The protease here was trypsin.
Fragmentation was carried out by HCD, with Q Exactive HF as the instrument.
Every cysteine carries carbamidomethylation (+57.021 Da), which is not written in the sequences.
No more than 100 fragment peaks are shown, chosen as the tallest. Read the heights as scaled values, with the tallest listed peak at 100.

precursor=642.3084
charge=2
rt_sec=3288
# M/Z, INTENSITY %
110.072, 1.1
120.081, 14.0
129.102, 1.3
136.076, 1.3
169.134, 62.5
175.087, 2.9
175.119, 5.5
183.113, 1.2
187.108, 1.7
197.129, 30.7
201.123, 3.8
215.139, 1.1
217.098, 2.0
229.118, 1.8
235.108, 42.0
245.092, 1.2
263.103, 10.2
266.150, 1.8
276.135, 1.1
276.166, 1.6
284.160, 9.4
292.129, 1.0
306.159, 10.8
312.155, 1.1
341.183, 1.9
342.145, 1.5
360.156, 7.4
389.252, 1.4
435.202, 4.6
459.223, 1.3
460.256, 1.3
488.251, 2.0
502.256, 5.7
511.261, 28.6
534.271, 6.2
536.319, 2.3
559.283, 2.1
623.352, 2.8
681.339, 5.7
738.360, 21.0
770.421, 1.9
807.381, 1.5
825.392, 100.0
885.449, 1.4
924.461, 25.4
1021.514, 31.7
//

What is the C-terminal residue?
Arginine, R.

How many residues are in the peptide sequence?
Number of residues: 11.

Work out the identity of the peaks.
y1: 175.119
y2: 306.159
y3: 435.202
y4: 534.271
y5: 681.339
y6: 738.360
y7: 825.392
y8: 924.461
y9: 1021.514
y9^2: 511.261
b2: 263.103
b3: 360.156
b4: 459.223
y7-18: 807.381
y9-18^2: 502.256
b2-18: 245.092
b3-18: 342.145
a2: 235.108
int PV-28: 169.134
int VS: 187.108
int PV: 197.129
int PVS-18: 266.150
int PVS: 284.160
int SGF: 292.129
int PVSG: 341.183
int PVSGF: 488.251
immonium F: 120.081

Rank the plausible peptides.
1) DFPVSGFVEMR: 0.99
Likely interfering peptide: EVVFQDM[Oxidation]SSDFSFITR (3+, m/z 641.97): b2 229.118, y2 276.166, y3 389.252, y4 536.319, y5 623.352, y6 770.421, y7 885.449